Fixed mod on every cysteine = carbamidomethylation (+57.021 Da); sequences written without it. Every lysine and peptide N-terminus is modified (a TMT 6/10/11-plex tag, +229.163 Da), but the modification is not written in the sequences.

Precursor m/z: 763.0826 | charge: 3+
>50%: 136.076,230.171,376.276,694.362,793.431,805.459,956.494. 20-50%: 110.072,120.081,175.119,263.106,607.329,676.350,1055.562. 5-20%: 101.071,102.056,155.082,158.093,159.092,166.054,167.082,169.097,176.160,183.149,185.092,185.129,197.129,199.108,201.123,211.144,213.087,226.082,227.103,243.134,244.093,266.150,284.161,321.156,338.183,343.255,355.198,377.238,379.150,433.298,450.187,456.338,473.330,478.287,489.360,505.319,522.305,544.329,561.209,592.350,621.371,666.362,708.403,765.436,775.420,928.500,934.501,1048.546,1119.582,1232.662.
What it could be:
- FTESVYVLANEPSVALYR	99%
Calculated monoisotopic mass: 2286.2099 Da
Matched intensity: 73%
Organism: Mus musculus
Precursor neutral mass: 2286.226 Da
Order not shown by the fragments: A15-L16
Ions assigned:
- 102.056: Imm-E
- 120.081: Imm-F
- 136.076: Imm-Y
- 158.093: y1-NH3
- 167.082: PS-H2O internal
- 175.119: y1
- 185.092: PS internal
- 185.129: LA internal
- 199.108: EP-CO internal
- 226.082: NE-H2O internal
- 227.103: EP internal
- 230.171: intact tag
- 244.093: NE internal
- 266.150: PSV-H2O internal
- 284.161: PSV internal
- 321.156: y2-NH3
- 338.183: y2
- 355.198: PSVA internal
- 377.238: b1
- 478.287: b2
- 522.305: y4
- 607.329: b3
- 621.371: y5
- 676.350: b4-H2O
- 694.362: b4
- 708.403: y6
- 765.436: a5
- 775.420: b5-H2O
- 793.431: b5
- 805.459: y7
- 928.500: a6
- 934.501: y8
- 956.494: b6
- 1048.546: y9
- 1055.562: b7
- 1119.582: y10
- 1232.662: y11

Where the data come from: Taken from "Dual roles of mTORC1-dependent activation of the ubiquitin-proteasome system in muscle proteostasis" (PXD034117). The specimen is from Mus musculus. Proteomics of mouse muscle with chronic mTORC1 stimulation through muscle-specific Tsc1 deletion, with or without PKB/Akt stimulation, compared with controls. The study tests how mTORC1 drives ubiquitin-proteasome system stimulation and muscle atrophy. Gastrocnemius or tibialis anterior lysed in SDC, trypsin digested, TMT 10-plex labeled, high-pH fractionated into 12 fractions; nanoLC (EASY-nLC 1000, C18, 90 min gradient) on Q Exactive HF, HCD. Sample details: material: skeletal muscle. Digestion was done with trypsin. The data come from Q Exactive HF.